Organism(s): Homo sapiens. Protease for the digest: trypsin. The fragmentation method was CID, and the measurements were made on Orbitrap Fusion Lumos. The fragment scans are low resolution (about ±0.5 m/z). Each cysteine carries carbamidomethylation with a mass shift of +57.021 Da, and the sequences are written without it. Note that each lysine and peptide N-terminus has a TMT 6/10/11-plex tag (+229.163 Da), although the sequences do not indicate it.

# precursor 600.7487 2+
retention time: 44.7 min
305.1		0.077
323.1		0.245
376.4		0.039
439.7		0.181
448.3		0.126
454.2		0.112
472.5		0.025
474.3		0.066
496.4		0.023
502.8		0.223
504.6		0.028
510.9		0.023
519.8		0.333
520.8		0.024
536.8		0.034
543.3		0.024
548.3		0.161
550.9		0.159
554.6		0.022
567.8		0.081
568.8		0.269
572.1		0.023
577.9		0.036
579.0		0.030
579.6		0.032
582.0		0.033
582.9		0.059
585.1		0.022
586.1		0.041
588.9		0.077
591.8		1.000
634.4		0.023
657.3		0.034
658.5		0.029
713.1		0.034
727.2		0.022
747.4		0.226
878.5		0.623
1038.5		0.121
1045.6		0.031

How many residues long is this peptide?
8 amino acid residues.

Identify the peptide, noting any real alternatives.
DECLMCGS
Match confidence: 99%
Lower-ranked matches: none

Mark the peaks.
323.1 (y3 +CGS) | 454.2 (y4 +M) | 727.2 (y6 +CL) | 474.3 (b2 +DE) | 634.4 (b3 +C) | 747.4 (b4 +L) | 878.5 (b5 +M) | 1038.5 (b6 +C) | 305.1 (y3-H2O) | 591.8 (prec-H2O^2)

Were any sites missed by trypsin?
None present.

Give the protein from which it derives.
Ribonucleoside-diphosphate reductase large subunit (RRM1, P23921), residues 785 to 792.